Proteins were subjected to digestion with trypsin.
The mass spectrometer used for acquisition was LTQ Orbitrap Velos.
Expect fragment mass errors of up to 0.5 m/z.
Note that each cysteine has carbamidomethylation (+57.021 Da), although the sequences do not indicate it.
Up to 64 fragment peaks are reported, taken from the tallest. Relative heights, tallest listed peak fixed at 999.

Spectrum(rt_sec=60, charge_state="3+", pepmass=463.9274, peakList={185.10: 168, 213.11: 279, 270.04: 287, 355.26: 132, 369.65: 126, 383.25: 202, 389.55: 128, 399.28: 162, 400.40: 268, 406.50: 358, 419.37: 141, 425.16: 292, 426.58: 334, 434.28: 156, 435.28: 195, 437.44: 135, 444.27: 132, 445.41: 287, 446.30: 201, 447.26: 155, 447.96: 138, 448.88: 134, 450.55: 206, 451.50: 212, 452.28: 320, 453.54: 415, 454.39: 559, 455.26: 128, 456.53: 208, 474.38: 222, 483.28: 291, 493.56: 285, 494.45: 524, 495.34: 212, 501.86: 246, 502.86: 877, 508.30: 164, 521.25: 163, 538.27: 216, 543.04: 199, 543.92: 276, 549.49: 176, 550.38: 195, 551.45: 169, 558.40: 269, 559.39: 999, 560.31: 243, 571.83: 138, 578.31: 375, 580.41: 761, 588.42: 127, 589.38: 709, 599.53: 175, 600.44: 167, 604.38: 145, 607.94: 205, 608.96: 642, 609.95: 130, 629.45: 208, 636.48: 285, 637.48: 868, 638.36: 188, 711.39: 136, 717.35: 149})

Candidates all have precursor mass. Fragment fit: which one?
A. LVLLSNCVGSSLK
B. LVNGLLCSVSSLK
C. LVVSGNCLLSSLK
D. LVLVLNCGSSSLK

LVLVLNCGSSSLK, choice D. Counting the matched b and y ions gives 4 for A, 6 for B, 6 for C and 11 for D.

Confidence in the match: 0.99
Assigned peaks: a2 at 185.10; b2 at 213.11; y7(2+) at 369.65; b7(2+) at 406.50; b4 at 425.16; y8(2+) at 426.58; y4 at 434.28; b8(2+) at 435.28; y9(2+) at 483.28; y5 at 521.25; b5 at 538.27; y6 at 578.31; y11(2+) at 589.38